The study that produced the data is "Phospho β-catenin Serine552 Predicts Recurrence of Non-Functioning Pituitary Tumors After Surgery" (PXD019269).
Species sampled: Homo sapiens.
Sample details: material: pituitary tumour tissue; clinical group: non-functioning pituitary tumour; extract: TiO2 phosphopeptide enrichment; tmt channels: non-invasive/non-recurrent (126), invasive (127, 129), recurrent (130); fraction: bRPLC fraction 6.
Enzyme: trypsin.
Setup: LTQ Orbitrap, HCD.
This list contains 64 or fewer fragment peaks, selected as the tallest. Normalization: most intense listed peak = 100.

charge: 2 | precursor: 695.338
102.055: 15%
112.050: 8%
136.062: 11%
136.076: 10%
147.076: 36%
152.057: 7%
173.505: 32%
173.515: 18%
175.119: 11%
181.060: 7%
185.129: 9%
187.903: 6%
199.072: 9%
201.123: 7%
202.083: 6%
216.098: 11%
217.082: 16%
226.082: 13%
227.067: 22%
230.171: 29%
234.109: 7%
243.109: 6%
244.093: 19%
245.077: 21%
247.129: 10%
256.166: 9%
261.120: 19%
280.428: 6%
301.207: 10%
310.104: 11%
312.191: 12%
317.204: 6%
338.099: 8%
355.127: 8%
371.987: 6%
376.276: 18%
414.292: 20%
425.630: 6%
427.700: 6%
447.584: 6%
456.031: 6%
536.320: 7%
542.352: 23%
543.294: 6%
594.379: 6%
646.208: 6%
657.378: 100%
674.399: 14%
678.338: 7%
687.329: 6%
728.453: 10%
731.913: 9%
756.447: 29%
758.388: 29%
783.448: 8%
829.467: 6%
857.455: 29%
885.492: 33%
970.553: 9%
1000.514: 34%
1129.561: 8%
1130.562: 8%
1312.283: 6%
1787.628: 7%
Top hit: (tmt)-ALQDVEDENQ
ID confidence: confident, 99%
Other possibilities: nothing close
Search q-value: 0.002
Protein's organism: Homo sapiens
Measured neutral mass: 1388.661 Da
What each peak is:
b4: 657.378
y1: 147.076
b7: 1000.514
b6: 885.492
b5: 756.447
cleaved tag: 230.171
b3: 542.352
b2: 414.292
y2-17: 244.093
y2: 261.120
imm(E): 102.055
b1: 301.207
a5: 728.453
b8+i: 1130.562
b8: 1129.561
y2-18: 243.109